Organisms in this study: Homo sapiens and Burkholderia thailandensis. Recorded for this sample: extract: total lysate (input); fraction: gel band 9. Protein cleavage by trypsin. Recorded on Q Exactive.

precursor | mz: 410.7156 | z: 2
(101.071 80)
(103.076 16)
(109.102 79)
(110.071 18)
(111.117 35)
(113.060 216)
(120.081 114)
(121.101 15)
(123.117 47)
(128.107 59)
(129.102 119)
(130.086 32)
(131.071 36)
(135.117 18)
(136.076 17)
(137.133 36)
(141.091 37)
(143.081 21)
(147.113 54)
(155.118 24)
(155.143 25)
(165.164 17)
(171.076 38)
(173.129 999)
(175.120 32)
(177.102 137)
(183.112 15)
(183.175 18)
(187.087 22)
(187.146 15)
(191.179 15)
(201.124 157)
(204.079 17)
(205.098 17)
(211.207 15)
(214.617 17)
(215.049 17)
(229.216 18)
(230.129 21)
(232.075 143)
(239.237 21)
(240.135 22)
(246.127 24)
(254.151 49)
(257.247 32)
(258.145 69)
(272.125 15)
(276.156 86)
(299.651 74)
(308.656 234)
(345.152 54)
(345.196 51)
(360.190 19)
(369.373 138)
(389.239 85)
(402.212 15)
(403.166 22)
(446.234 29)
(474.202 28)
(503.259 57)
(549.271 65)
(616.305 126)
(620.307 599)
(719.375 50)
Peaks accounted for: 129.102 -> y1-H2O | 130.086 -> y1-NH3 | 147.113 -> y1 | 173.129 -> a2 | 183.112 -> b2-H2O | 201.124 -> b2 | 204.079 -> AC(+57.02)-CO internal | 232.075 -> AC(+57.02) internal | 254.151 -> b3-H2O | 258.145 -> y2-H2O | 276.156 -> y2 | 360.190 -> y6++ | 389.239 -> y3 | 403.166 -> C(+57.02)IE internal | 474.202 -> AC(+57.02)IE internal | 549.271 -> y4 | 620.307 -> y5 | 719.375 -> y6
Top candidate: TVAC(+57.02)IEK
Confidence: 0.99
Modifications: carbamidomethylation on C4 | Elemental formula: C34H61N9O12S | Monoisotopic mass: 819.4160 Da | Error: +0.7 ppm | Explained intensity: 54% | Backbone bonds with an ion: 6 of 6 | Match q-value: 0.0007 | Protein match: Dihydrolipoyl dehydrogenase (C7S16_0432, A0AAW9CXJ0) | Location: 29-35 | Protein's organism: Burkholderia thailandensis | Residues whose order the peaks leave open: none